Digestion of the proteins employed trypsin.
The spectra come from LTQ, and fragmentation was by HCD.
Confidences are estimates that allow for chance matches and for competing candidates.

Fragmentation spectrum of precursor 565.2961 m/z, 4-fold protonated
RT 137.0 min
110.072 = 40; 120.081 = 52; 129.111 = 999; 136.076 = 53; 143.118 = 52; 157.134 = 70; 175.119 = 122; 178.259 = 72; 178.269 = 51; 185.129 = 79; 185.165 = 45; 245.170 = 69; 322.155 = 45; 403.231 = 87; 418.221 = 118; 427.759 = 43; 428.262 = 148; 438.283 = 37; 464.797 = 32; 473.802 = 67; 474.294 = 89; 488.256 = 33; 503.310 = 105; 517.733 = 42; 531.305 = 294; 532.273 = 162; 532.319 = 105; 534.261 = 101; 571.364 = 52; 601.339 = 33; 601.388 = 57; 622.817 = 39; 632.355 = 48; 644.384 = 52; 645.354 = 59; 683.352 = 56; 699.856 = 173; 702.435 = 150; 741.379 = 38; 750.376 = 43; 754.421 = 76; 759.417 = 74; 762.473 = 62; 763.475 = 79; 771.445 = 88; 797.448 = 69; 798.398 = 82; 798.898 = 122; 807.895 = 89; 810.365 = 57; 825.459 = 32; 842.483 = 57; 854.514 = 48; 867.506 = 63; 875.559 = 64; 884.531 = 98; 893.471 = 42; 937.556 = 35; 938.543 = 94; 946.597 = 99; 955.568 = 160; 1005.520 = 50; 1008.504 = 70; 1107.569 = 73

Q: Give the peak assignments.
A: 175.12 [y1], 403.23 [y3], 532.27 [y4], 645.35 [y5], 893.47 [y7], 1008.50 [y8], 1107.57 [y9], 622.82 [y10++], 699.86 [y12++], 750.38 [y13++], 807.90 [y14++], 418.22 [b3], 531.31 [b4], 644.38 [b5], 759.42 [b6], 683.35 [b12++], 741.38 [y13-H2O++], 798.40 [b14-H2O++], 798.90 [b14-NH3++], 503.31 [a4], 110.07 [Imm-H], 120.08 [Imm-F]

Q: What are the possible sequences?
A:
#1 RFNIIDTPGHVDFTIEVER, probability 0.99

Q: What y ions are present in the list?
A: y1, y3, y4, y5, y7, y8, y9, y10, y12, y13 and y14.

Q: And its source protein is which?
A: Elongation factor G (fusA, Q2K9L9), residues 81 to 99.